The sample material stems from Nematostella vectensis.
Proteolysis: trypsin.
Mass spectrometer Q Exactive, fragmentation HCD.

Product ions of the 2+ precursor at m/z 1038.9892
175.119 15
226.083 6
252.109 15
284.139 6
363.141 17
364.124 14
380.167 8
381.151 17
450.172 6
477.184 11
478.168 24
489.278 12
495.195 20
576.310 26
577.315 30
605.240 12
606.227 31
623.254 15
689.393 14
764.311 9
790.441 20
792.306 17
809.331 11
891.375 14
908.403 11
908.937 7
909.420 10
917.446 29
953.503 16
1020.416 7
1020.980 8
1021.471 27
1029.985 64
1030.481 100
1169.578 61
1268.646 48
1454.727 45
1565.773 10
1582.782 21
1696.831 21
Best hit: QDHNQWVESYTLSSNLR
Confidence: high
PTMs: none; Chemical formula: C89H133N27O31; Mass error: -1.1 ppm; Matched intensity: 88%; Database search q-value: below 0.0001; Organism: Nematostella vectensis; Measured neutral mass: 2075.964 Da; Residues the ladder does not order: Q1-D2, E8-S9, S14-L16
Fragment annotation: 1030.48 [precursor-NH3²⁺] | 1029.99 [precursor-H2O²⁺] | 1169.58 [y10] | 1268.65 [y11] | 1454.73 [y12] | 606.23 [b5-NH3] | 917.45 [y15²⁺] | 576.31 [y5] | 478.17 [b4-NH3] | 1582.78 [y13] | 1696.83 [y14] | 790.44 [y7] | 495.20 [b4] | 363.14 [b3-H2O] | 792.31 [b6-NH3] | 381.15 [b3] | 953.50 [y8] | 623.25 [b5] | 252.11 [HN internal] | 175.12 [y1] | 364.12 [b3-NH3] | 891.38 [b7-NH3] | 689.39 [y6] | 605.24 [b5-H2O] | 489.28 [y4] | 908.40 [b7] | 477.18 [b4-H2O] | 809.33 [b6] | 380.17 [HNQ internal] | 908.94 [y15-NH3²⁺] | 1020.42 [b8-NH3] | 226.08 [b2-H2O]